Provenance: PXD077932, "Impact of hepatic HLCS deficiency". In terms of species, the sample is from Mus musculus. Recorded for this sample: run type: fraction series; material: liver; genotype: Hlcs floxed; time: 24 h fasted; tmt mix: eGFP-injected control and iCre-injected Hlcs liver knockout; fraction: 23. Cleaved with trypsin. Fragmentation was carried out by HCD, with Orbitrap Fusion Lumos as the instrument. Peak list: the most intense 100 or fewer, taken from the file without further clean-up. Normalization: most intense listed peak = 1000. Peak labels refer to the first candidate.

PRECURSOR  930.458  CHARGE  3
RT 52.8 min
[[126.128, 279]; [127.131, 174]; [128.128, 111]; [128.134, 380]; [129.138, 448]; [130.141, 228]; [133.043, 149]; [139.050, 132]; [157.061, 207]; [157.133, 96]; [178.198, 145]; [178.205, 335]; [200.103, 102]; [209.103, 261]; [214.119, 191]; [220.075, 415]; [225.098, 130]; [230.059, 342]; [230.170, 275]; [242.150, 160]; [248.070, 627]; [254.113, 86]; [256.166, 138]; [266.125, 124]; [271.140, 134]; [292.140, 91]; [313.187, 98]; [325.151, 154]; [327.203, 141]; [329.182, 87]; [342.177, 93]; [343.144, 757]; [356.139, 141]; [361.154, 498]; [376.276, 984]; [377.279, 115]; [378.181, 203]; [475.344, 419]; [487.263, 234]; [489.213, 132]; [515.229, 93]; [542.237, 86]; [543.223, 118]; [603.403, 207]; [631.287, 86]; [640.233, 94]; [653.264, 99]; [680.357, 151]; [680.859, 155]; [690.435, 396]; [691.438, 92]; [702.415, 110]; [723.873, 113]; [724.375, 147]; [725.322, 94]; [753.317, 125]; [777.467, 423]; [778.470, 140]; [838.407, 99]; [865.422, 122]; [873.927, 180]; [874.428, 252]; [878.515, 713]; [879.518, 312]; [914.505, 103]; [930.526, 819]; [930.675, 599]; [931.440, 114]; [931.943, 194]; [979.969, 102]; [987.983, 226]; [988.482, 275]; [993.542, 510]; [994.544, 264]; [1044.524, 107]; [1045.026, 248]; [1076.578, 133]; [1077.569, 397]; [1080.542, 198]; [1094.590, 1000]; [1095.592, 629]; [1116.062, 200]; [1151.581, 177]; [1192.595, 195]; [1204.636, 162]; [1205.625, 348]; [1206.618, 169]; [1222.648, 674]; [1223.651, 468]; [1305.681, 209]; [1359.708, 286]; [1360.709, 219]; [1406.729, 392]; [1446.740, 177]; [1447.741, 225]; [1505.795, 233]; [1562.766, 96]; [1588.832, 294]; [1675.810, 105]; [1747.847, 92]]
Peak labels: 126.128 reporter, 127.131 reporter, 128.128 reporter, 128.134 reporter, 129.138 reporter, 130.141 reporter, 133.043 a1, 200.103 int. QA, 214.119 int. AAA, 220.075 a2, 225.098 int. SH, 230.059 b2-H2O, 230.170 intact tag, 242.150 int. LQ, 248.070 b2, 256.166 int. AAI, 266.125 int. HQ, 271.140 int. QAA, 313.187 int. LQA, 327.203 int. AAAI, 329.182 int. SLQ, 342.177 int. QAAA, 343.144 b3-H2O, 361.154 b3, 376.276 y1, 377.279 y1 iso1, 475.344 y2, 489.213 b4, 542.237 b5-H2O, 543.223 b5-NH3, 603.403 y3, 631.287 b6, 680.357 y10^2, 680.859 y10^2 iso1, 690.435 y4, 691.438 y4 iso1, 723.873 y11^2, 724.375 y11^2 iso1, 777.467 y5, 778.470 y5 iso1, 838.407 y13^2, 873.927 y14^2, 874.428 y14^2 iso1, 878.515 y6, 879.518 y6 iso1, 987.983 y16^2, 988.482 y16^2 iso1, 993.542 y7, 994.544 y7 iso1, 1044.524 y17^2, 1045.026 y17^2 iso1, 1076.578 y8-H2O, 1077.569 y8-NH3, 1094.590 y8, 1095.592 y8 iso1, 1204.636 y9-H2O, 1205.625 y9-NH3, 1206.618 y9-NH3 iso1, 1222.648 y9, 1223.651 y9 iso1, 1359.708 y10, 1360.709 y10 iso1, 1446.740 y11, 1447.741 y11 iso1, 1675.810 y13
Ranking:
1) C[Carbamidomethyl]SLQAAAILDANDSHQTDTSSQVK[TMT6plex] (99%)
Mods: carbamidomethylation on C1 and a TMT 6/10/11-plex tag on K24; Formula: C111[13C]4H190N33[15N]O44S; Theoretical neutral mass: 2788.3500 Da; Intensity explained: 72%; Bonds covered: 19 of 23; Species: Mus musculus; Precursor neutral mass: 2788.352 Da; Order not shown by the fragments: C1-S2, L9-D10, N12-D13